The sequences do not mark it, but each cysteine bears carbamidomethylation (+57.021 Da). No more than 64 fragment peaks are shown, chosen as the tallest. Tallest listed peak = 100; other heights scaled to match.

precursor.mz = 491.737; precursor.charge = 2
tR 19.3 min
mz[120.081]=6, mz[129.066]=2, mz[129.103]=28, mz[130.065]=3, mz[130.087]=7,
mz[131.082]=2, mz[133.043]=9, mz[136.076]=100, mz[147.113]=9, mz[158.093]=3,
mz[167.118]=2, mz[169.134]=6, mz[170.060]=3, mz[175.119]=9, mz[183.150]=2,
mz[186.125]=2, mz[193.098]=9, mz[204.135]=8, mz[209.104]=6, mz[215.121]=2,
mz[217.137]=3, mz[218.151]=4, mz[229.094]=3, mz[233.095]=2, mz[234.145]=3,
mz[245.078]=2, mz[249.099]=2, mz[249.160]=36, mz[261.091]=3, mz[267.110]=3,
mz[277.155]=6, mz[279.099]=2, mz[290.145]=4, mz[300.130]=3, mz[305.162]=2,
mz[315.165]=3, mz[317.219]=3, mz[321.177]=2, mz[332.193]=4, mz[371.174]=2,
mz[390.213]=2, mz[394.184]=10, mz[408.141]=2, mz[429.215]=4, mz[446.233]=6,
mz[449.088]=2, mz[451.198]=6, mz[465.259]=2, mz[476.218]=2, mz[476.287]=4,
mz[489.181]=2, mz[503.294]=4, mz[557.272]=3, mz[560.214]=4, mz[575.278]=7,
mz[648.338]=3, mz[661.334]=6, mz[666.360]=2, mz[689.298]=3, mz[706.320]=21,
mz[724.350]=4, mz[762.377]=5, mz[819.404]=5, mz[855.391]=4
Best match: YLMENNAK (firm, 99%)
Calculated mass: 981.4590 Da; Intensity explained: 60%; Cleavages seen: 7 of 7; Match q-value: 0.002; Observed mass: 981.459 Da; Order not fixed by the main ion series: none
Fragment annotation: 136.076 is imm(Y), 249.160 is a2, 129.103 is y1-H2O, 706.320 is y6, 147.113 is y1, 130.087 is y1-NH3, 575.278 is y5, 446.233 is y4, 277.155 is b2, 819.404 is y7, 218.151 is y2, 332.193 is y3, 261.091 is internal ME, 300.130 is internal NNA, 229.094 is internal NN, 315.165 is y3-NH3, 689.298 is y6-NH3, 557.272 is y5-H2O, 233.095 is internal ME-CO

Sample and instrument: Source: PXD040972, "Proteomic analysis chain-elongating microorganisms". Sample details: organism: Clostridium kluyveri-dominated enrichment culture; material: cell pellet; medium: mineral medium. Proteolysis was carried out with trypsin. Instrument used: Q Exactive. Fragmentation used: HCD.